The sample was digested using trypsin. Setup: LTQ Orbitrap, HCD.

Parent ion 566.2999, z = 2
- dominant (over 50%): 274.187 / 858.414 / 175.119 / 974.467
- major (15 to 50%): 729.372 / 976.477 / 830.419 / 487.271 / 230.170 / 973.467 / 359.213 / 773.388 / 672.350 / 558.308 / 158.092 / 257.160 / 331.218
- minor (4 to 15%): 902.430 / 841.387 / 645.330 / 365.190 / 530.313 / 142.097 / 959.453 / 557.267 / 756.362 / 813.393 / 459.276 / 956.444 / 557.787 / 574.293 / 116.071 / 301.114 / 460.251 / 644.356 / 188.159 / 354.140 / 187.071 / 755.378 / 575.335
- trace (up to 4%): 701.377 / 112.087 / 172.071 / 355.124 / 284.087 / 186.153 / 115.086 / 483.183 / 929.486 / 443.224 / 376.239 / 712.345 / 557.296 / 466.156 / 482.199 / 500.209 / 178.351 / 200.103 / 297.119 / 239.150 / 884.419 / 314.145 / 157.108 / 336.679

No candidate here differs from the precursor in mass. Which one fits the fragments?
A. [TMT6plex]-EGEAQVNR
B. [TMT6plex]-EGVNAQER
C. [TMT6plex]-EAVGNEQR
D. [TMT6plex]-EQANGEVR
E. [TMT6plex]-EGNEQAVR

D

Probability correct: 0.99
Assignments:
274.187  y2
858.414  b6
175.119  y1
729.372  b5
830.419  a6
487.271  b2
230.170  tag ion
359.213  b1
773.388  y7
672.350  b4
558.308  b3
158.092  y1-NH3
257.160  y2-NH3
331.218  a1
841.387  b6-NH3
645.330  y6
530.313  a3
557.267  y5-NH3
756.362  y7-NH3
459.276  a2
557.787  prec-NH3++
574.293  y5
301.114  internal-NGE
460.251  y4
644.356  a4
187.071  internal-GE
755.378  y7-H2O
701.377  a5
112.087  imm R-NH3
172.071  internal-NG
443.224  y4-NH3
712.345  b5-NH3
557.296  prec-H2O++
200.103  internal-QA
314.145  internal-QAN
157.108  y1-H2O